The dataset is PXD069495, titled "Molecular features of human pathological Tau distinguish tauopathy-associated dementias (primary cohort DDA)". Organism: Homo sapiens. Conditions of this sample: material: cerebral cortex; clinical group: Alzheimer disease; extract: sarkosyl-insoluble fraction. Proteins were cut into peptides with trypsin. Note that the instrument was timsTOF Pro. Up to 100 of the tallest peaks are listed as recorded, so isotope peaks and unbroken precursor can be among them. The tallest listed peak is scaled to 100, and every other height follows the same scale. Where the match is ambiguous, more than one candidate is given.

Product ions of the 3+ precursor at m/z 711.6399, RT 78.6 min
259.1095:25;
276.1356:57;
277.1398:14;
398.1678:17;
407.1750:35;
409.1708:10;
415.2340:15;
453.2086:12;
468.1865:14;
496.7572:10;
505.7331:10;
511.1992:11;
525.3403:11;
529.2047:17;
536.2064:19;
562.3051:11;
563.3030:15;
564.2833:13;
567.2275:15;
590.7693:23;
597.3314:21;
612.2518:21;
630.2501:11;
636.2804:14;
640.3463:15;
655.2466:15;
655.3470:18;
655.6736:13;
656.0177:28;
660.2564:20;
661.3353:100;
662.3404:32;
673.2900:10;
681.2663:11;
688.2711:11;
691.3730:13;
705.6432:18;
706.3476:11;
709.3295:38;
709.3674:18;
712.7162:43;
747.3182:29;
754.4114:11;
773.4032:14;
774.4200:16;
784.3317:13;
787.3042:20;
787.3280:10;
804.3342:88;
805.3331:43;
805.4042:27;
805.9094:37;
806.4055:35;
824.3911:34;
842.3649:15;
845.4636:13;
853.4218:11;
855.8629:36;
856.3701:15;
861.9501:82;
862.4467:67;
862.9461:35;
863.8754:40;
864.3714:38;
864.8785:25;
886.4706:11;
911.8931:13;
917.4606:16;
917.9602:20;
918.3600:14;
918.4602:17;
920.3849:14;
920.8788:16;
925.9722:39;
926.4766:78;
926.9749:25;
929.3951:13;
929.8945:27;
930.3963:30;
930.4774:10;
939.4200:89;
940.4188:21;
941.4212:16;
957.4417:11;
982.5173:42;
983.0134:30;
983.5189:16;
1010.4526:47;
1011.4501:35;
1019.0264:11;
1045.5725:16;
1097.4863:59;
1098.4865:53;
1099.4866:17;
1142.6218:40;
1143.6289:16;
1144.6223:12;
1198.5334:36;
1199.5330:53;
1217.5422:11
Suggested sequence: unknown
Precursor neutral mass: 2131.898 Da